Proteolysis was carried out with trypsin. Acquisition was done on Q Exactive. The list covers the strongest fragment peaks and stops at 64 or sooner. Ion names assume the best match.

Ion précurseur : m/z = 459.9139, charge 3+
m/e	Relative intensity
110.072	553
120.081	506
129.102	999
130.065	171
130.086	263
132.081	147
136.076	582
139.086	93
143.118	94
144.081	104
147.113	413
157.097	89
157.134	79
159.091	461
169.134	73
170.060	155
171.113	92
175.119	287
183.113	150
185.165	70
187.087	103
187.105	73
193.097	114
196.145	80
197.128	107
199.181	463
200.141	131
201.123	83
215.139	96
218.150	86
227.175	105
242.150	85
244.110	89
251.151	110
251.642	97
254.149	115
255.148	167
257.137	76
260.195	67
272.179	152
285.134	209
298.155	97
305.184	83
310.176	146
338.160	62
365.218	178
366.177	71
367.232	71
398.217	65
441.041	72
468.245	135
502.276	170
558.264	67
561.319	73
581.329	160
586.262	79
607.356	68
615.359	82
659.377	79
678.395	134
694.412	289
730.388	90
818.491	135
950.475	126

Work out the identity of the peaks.
y1 +K 147.113
y2 +A 218.150
y3 +F 365.218
y3^2 183.113
y4 +H 502.276
y4^2 251.642
y5 +L 615.359
y6 +D 730.388
y8 +GY 950.475
y1-H2O 129.102
y1-NH3 130.086
y2-H2O 200.141
y2-NH3 201.123
b2-NH3 298.155
internal DLH 366.177
internal LHF 398.217
immonium H 110.072
immonium F 120.081
immonium Y 136.076
immonium W 159.091

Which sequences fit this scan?
KWLGYDLHFAK
Estimated confidence: high

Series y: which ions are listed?
y1, y2, y3, y4, y5, y6 and y8.

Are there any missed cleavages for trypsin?
Yes; the enzyme missed 1, after K1.